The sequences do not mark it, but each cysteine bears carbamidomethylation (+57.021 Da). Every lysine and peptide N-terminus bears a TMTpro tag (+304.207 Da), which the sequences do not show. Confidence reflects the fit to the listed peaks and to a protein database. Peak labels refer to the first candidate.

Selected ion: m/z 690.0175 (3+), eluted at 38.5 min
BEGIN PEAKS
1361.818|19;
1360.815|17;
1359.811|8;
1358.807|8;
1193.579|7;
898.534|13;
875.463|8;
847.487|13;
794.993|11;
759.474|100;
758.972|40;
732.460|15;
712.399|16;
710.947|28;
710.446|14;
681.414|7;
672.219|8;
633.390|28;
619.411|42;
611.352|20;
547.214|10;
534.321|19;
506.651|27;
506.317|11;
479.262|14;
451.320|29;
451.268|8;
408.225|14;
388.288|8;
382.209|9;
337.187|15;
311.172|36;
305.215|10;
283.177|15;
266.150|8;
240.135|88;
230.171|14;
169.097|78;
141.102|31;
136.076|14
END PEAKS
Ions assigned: 451.320: y1 +K, 611.352: y2 +C, 712.399: y3 +T, 875.463: y4 +Y, 534.321: b2 +TQ, 633.390: b3 +V, 732.460: b4 +V, 847.487: b5 +D, 1193.579: b8 +CGE, 136.076: Imm-Y, 305.215: intact tag
Call: TQVVDCGEYTCK
Estimated confidence: very high, 99%
Alternatives: nothing close
PTMs: only the fixed ones
Calculated monoisotopic mass: 2067.0262 Da
Precursor mass error: +2.2 ppm
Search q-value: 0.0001
From protein: Titin (Ttn, A2ASS6)
Protein's organism: Mus musculus
Order taken from the database: T1-Q2, C6-E8

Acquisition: The biological material was derived from Mus musculus. The sample: material: heart. The protease here was trypsin. Instrument: Orbitrap Fusion Lumos (fragmentation by HCD).